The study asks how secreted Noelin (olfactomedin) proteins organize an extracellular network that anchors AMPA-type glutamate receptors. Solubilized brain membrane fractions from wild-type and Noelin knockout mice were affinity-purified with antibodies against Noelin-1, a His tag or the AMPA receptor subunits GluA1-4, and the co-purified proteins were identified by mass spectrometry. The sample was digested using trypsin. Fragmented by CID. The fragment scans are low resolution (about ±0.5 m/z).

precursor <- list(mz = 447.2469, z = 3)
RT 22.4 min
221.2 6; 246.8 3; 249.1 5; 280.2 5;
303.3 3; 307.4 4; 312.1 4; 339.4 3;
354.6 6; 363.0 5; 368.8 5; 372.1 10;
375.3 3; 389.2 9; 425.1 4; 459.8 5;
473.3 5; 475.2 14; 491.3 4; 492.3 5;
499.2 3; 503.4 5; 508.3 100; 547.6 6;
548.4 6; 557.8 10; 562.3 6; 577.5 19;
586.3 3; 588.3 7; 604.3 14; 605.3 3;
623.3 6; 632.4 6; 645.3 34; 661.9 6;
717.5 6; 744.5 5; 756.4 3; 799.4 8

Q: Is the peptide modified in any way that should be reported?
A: No.

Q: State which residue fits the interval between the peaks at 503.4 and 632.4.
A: Spacing 129.0 -> glutamate (E), residue mass 129.0.

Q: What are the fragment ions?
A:
303.3 y2
503.4 y4
632.4 y5
459.8 y8 2+
508.3 y9 2+
557.8 y10 2+
491.3 b5-H2O
492.3 b5-NH3

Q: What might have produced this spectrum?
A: QPVPSAQETVRK, probability 0.99

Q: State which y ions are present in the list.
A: y2, y4, y5, y8, y9 and y10.

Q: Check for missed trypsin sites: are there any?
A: 1 left uncut: after R11.

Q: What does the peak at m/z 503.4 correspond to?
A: The m/z 503.4 peak is y4, meaning the last 4 residues (TVRK), charge 1+.

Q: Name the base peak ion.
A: m/z 508.3 is identified as y9 2+, representing the last 9 residues (PSAQETVRK), charge 2+.